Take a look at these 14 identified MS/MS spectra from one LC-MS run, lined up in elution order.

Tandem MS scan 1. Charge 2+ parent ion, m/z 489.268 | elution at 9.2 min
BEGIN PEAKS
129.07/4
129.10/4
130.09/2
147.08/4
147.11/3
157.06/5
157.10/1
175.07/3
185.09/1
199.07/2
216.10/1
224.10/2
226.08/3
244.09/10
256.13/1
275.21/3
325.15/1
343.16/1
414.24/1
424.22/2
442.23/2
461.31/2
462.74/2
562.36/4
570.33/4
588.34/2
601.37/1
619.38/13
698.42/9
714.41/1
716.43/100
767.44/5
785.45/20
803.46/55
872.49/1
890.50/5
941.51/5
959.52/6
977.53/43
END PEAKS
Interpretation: SSSPGTSVKK (confidence 99%)
Modified residues: none; Observed mass: 976.521 Da; Stretches of unproven order: S7-V8
Labelled peaks:
129.10  y1-H2O
130.09  y1-NH3
147.08  a2
147.11  y1
157.06  b2-H2O
157.10  internal-SP-CO
175.07  b2
185.09  internal-SP
244.09  b3-H2O
256.13  internal-PGT
275.21  y2
343.16  internal-SPGT
442.23  internal-PGTSV
461.31  y4
562.36  y5
570.33  internal-PGTSVK
601.37  y6-H2O
619.38  y6
698.42  y7-H2O
716.43  y7
785.45  y8-H2O
803.46  y8
872.49  y9-H2O
890.50  y9
977.53  precursor

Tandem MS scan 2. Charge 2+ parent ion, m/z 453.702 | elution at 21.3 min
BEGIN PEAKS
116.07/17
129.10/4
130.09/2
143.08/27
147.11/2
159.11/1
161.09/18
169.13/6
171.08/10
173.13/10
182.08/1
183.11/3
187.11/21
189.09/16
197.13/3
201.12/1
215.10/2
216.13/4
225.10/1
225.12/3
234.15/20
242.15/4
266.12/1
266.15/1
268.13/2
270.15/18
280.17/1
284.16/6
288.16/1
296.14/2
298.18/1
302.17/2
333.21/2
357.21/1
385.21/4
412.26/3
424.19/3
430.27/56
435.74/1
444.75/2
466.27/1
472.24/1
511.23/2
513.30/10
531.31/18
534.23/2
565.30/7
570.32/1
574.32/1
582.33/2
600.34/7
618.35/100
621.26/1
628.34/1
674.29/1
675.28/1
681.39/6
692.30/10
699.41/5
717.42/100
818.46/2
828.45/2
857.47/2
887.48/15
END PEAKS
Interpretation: DVASHQSY (confidence 90%)
Modified residues: none; Observed mass: 905.389 Da; Stretches of unproven order: D1-V2, H5-S7
Labelled peaks:
182.08  y1
187.11  a2
215.10  b2
268.13  b3-H2O
534.23  y4
621.26  y5
674.29  y6-H2O
675.28  y6-NH3
692.30  y6
Further peaks fit a co-eluting peptide: STVSTPVSK/2 at m/z 453.25, with y1 147.11, b2 189.09, y2 234.15, b3 288.16, y3 333.21, y4 430.27, y5 531.31, y6 618.35, y7 717.42, y8 818.46

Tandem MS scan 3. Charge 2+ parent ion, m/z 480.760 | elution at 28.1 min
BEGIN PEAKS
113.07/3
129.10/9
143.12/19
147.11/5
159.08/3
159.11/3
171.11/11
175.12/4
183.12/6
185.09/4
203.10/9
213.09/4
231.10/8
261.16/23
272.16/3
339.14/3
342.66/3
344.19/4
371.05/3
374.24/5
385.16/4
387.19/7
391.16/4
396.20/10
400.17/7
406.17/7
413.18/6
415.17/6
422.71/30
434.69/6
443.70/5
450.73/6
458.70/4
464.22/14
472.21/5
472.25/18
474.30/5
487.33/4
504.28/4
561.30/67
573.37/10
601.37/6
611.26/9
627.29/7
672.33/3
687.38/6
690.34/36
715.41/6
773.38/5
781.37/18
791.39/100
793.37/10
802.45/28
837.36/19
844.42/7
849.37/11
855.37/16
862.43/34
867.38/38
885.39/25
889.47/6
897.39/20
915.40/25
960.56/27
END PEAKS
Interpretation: ASSNNLLNK (confidence 90%)
Modified residues: none; Observed mass: 959.505 Da; Stretches of unproven order: none
Labelled peaks:
129.10  y1-H2O
147.11  y1
159.08  b2
261.16  y2
374.24  y3
472.25  precursor-NH3(2+)
487.33  y4
601.37  y5
715.41  y6
889.47  y8

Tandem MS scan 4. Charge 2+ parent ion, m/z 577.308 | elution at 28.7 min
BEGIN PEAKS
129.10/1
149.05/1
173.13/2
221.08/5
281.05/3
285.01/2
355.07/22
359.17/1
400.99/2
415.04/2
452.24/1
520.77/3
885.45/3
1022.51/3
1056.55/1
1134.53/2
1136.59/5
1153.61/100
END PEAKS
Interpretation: RSDELQRHL (confidence 90%)
Modified residues: none; Observed mass: 1152.601 Da; Stretches of unproven order: R1-D3, E4-R7
Labelled peaks:
359.17  b3
885.45  b7
1022.51  b8
1153.61  precursor

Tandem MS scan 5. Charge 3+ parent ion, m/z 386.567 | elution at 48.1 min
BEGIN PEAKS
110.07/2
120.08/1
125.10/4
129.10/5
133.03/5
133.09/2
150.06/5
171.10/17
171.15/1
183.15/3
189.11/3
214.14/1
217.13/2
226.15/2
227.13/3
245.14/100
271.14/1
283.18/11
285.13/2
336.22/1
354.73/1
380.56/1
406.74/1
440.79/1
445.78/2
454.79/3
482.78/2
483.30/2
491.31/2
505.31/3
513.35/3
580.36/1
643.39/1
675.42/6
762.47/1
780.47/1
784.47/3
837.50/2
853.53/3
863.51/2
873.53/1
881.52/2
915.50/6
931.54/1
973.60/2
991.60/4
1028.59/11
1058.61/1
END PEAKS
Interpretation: VVFHPKFVGK (confidence 90%)
Modified residues: none; Observed mass: 1156.679 Da; Stretches of unproven order: V2-F3, P5-K10
Labelled peaks:
110.07  Imm-H
120.08  Imm-F
129.10  y1-H2O
171.15  a2
380.56  precursor-H2O(3+)
406.74  y7(2+)
675.42  y6
1058.61  y9
Further peaks fit a co-eluting peptide: KPFGDVPRKL/3 at m/z 386.23, with b2 226.15, y4 513.35, y7 784.47, y8 931.54, y9 1028.59

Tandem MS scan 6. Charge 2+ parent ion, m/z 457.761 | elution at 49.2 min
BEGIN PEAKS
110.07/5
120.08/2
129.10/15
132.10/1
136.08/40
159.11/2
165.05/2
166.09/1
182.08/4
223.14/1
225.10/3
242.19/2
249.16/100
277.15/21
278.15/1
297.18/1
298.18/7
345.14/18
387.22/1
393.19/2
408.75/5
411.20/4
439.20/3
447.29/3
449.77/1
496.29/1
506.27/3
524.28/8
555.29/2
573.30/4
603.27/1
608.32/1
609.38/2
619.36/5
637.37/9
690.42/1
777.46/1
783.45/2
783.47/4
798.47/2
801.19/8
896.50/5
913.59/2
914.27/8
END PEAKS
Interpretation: HSSVILKM (confidence 90%)
Modified residues: none; Observed mass: 913.507 Da; Stretches of unproven order: S3-V4, K7-M8
Labelled peaks:
110.07  Imm-H
225.10  b2
278.15  y2
393.19  b4-H2O
411.20  b4
496.29  a5
506.27  b5-H2O
524.28  b5
609.38  a6
619.36  b6-H2O
637.37  b6
690.42  y6
777.46  y7

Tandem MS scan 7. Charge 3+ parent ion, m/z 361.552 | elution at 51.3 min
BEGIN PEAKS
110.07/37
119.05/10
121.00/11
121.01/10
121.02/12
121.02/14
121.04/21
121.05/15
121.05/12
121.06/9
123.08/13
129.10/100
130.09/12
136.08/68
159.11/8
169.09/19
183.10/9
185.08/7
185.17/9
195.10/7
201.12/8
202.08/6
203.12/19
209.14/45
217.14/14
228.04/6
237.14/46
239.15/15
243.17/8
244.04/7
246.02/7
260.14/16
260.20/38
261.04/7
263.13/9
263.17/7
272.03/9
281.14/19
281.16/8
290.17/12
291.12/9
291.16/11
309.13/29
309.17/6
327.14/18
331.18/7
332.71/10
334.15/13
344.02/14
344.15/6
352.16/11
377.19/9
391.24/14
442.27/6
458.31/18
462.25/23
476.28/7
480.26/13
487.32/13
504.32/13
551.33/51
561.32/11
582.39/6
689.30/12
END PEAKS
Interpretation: HVDKVIMKL (confidence 99%)
Modified residues: none; Observed mass: 1081.634 Da; Stretches of unproven order: H1-V2
Labelled peaks:
110.07  Imm-H
209.14  a2
237.14  b2
243.17  y2-NH3
260.20  y2
281.16  b5-H2O(2+)
290.17  b5(2+)
334.15  b3-H2O
352.16  b3
391.24  y3
442.27  internal-VDKV
462.25  b4-H2O
476.28  b8(2+)
480.26  b4
504.32  y4
561.32  b5-H2O

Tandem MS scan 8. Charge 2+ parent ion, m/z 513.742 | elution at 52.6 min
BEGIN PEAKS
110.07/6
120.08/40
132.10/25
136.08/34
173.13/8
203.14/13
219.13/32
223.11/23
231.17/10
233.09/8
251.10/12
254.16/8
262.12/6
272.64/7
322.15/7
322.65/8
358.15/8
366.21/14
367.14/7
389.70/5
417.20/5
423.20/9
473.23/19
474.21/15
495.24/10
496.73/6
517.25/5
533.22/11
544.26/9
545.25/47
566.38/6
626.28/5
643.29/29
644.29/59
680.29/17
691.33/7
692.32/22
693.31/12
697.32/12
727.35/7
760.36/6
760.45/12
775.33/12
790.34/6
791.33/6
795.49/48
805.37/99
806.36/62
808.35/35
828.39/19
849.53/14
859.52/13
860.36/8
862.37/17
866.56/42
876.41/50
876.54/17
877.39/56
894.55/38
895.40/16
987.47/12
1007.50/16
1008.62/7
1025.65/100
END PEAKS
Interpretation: KSDDSFQSL (confidence 90%)
Modified residues: none; Observed mass: 1025.469 Da; Stretches of unproven order: K1-S5
Labelled peaks:
120.08  Imm-F
132.10  y1
219.13  y2
533.22  b5
680.29  b6
790.34  b7-H2O
791.33  b7-NH3
808.35  b7

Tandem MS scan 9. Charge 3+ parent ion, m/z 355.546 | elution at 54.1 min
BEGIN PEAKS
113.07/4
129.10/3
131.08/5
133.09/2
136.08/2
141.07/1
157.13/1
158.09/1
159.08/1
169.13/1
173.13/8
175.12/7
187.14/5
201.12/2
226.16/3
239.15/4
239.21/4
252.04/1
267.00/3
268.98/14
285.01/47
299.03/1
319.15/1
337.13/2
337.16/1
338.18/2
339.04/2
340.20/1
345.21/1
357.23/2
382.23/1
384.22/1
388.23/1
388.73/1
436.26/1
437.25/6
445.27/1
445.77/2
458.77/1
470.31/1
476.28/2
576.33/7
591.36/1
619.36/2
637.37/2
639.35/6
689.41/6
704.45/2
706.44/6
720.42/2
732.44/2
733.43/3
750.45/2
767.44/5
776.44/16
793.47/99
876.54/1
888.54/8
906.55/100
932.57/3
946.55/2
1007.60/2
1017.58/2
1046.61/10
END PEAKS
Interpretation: GTISLRVYR (confidence 99%)
Modified residues: none; Observed mass: 1063.616 Da; Stretches of unproven order: L5-R6
Labelled peaks:
131.08  a2
136.08  Imm-Y
141.07  b2-H2O
158.09  y1-NH3
159.08  b2
173.13  internal-IS-CO
175.12  y1
201.12  internal-IS
338.18  y2
345.21  y5-NH3(2+)
357.23  internal-SLR
388.23  y6-H2O(2+)
388.73  y6-NH3(2+)
437.25  y3
445.27  y7-NH3(2+)
470.31  internal-ISLR
576.33  y4-NH3
689.41  y5-NH3
706.44  y5
776.44  y6-NH3
793.47  y6
888.54  y7-H2O
906.55  y7
1007.60  y8

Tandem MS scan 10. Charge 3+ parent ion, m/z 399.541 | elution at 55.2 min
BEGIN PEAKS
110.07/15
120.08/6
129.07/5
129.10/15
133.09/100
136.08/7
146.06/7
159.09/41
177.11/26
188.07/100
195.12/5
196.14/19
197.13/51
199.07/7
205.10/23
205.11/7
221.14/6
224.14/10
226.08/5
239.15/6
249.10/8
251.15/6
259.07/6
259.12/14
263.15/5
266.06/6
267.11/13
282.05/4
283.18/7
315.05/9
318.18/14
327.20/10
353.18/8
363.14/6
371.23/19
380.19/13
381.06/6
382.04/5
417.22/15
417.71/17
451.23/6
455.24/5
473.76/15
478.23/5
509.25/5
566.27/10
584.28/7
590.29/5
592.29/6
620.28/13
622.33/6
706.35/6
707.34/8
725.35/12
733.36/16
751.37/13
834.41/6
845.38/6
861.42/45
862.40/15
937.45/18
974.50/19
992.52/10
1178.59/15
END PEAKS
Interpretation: QLENKEHLW (confidence 99%)
Modified residues: none; Observed mass: 1195.601 Da; Stretches of unproven order: Q1-L2, E3-K5
Labelled peaks:
110.07  Imm-H
159.09  Imm-W
205.10  y1
224.14  b2-H2O
318.18  y2
353.18  b3-H2O
380.19  internal-EHL
455.24  y3
478.23  y7(2+)
509.25  internal-NKEH
566.27  y4-H2O
584.28  y4
725.35  b6-NH3
861.42  b7-H2O
862.40  b7-NH3
937.45  y7-H2O
974.50  b8-H2O
992.52  b8

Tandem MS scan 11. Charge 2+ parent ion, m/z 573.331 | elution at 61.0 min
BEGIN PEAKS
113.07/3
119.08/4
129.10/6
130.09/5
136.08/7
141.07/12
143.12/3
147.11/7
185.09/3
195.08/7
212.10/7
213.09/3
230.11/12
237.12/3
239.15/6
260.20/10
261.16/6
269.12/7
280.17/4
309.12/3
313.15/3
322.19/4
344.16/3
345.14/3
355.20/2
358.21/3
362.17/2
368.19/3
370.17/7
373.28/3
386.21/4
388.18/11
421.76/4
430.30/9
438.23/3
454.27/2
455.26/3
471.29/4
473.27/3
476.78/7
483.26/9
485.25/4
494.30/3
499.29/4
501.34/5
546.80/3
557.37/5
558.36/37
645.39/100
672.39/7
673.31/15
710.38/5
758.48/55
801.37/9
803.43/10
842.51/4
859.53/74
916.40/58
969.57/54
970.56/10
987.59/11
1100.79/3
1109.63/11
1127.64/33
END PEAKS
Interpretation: GTQTLSGAGLLK (confidence 99%)
Modified residues: none; Observed mass: 1144.647 Da; Stretches of unproven order: G1-T2
Labelled peaks:
129.10  y1-H2O
130.09  y1-NH3
141.07  b2-H2O
147.11  y1
260.20  y2
269.12  b3-H2O
370.17  b4-H2O
373.28  y3
388.18  b4
430.30  y4
483.26  b5-H2O
494.30  y10(2+)
501.34  y5
558.36  y6
645.39  y7
758.48  y8
859.53  y9
969.57  y10-H2O
970.56  y10-NH3
987.59  y10
Further peaks fit a co-eluting peptide: TQDQGMYRF/2 at m/z 573.26, with b2 230.11, y2 322.19, b3 345.14, y3 485.25, y5 673.31, y6 801.37, y7 916.40

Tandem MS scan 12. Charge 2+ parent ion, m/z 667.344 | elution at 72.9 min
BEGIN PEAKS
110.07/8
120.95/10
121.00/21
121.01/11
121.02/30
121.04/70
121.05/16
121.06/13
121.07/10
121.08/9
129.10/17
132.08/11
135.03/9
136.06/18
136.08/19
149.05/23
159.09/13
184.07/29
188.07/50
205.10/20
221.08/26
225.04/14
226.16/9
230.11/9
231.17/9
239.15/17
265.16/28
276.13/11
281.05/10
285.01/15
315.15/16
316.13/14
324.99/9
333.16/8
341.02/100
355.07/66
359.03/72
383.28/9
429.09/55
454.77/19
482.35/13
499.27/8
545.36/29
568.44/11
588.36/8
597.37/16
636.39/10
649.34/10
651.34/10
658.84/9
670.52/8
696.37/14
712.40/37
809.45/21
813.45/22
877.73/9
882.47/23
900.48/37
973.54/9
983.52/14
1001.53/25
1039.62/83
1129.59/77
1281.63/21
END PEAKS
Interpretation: RIIVDDTSTQW (confidence 99%)
Modified residues: none; Observed mass: 1332.673 Da; Stretches of unproven order: R1-I3
Labelled peaks:
159.09  Imm-W
205.10  y1
315.15  y2-H2O
316.13  y2-NH3
333.16  y2
383.28  b3
482.35  b4
597.37  b5
712.40  b6
813.45  b7
882.47  b8-H2O
900.48  b8
973.54  a9
983.52  b9-H2O
1001.53  b9
1129.59  b10

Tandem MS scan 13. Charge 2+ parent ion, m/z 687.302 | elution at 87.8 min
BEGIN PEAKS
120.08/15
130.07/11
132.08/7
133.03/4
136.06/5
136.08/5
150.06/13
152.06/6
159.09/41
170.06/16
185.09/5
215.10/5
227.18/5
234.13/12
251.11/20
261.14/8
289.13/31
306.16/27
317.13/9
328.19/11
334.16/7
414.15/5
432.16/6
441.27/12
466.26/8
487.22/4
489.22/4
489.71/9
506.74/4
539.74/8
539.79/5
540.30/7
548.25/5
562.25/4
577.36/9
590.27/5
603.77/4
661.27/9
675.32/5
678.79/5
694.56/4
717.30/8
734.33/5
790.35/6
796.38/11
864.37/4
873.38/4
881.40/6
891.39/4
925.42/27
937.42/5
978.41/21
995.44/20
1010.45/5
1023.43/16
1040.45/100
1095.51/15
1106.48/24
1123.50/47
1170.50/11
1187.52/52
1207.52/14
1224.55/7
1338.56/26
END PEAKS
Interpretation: WFDERFNQTM (confidence 99%)
Modified residues: none; Observed mass: 1372.589 Da; Stretches of unproven order: none
Labelled peaks:
120.08  Imm-F
150.06  y1
159.09  Imm-W
251.11  y2
306.16  a2
334.16  b2
489.22  b7-H2O(2+)
489.71  b7-NH3(2+)
548.25  internal-FDER
562.25  b8(2+)
603.77  b9-H2O(2+)
678.79  precursor-NH3(2+)
717.30  b5-NH3
734.33  b5
796.38  y6
864.37  b6-NH3
881.40  b6
925.42  y7
978.41  b7-NH3
995.44  b7
1023.43  y8-NH3
1040.45  y8
1095.51  a8
1106.48  b8-NH3
1123.50  b8
1170.50  y9-NH3
1187.52  y9
1207.52  b9-NH3
1224.55  b9

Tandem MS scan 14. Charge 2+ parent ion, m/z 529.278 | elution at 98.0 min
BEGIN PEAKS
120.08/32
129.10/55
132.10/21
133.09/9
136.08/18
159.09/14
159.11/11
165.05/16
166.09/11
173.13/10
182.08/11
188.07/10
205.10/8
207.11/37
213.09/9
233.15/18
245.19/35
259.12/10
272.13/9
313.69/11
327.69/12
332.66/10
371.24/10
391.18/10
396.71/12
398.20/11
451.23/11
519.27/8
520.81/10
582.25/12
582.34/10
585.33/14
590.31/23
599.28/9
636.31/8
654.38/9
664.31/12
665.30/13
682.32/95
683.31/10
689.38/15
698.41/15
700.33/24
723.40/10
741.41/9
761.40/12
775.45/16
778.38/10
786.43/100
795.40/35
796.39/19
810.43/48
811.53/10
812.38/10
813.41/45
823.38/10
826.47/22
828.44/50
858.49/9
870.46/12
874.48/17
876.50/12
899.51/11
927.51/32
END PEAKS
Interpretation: GVDPVAKWW (confidence 99%)
Modified residues: none; Observed mass: 1056.541 Da; Stretches of unproven order: G1-V2
Labelled peaks:
129.10  a2
159.09  Imm-W
205.10  y1
272.13  b3
391.18  y2
451.23  y7(2+)
519.27  y3
582.34  internal-PVAKW
590.31  y4
689.38  y5
786.43  y6

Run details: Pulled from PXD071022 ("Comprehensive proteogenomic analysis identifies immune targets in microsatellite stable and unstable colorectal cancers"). The sample derives from Homo sapiens. The sample: material: primary tumor tissue (colon); clinical group: gastrointestinal stromal tumor; extract: HLA class I peptides (W6/32 immunoprecipitation). Enzyme field: none; sample not digested. MS/MS acquired on Orbitrap Ascend.